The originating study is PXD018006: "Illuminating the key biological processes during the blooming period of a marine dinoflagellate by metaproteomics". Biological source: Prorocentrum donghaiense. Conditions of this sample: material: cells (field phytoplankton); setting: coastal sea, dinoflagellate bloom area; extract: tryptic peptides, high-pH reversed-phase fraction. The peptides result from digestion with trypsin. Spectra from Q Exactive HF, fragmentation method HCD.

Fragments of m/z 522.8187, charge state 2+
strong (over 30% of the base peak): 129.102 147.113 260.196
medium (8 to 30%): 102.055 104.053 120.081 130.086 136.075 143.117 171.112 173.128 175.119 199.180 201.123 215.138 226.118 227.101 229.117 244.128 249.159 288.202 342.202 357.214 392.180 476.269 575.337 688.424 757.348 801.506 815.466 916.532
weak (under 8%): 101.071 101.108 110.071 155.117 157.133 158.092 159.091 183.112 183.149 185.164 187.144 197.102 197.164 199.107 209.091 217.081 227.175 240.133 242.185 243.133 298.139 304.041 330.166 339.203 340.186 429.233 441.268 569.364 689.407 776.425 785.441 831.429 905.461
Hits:
1. KDLLVSELK, secure, 99%
Mods: none
Calculated mass: 1043.6227 Da
Matched intensity: 55%
Bond coverage: 7 of 8
Protein match: Aminotransferase class I/classII large domain-containing protein (PCOR1329_LOCUS31729, A0ABN9SQS0)
Residues: 300-308
Observed mass: 1043.623 Da
Stretches of unproven order: S6-E7
Annotated peaks:
y1 147.113
y2 260.196
y4 476.269
y5 575.337
y6 688.424
y7 801.506
y8 916.532
b2 244.128
b3 357.214
b5 569.364
b7 785.441
y1-H2O 129.102
y1-NH3 130.086
y2-H2O 242.185
b2-H2O 226.118
b2-NH3 227.101
b3-H2O 339.203
b3-NH3 340.186
a1 101.108
internal SEL 330.166
internal DLL 342.202
internal LVSE 429.233
internal DLLV 441.268
imm E 102.055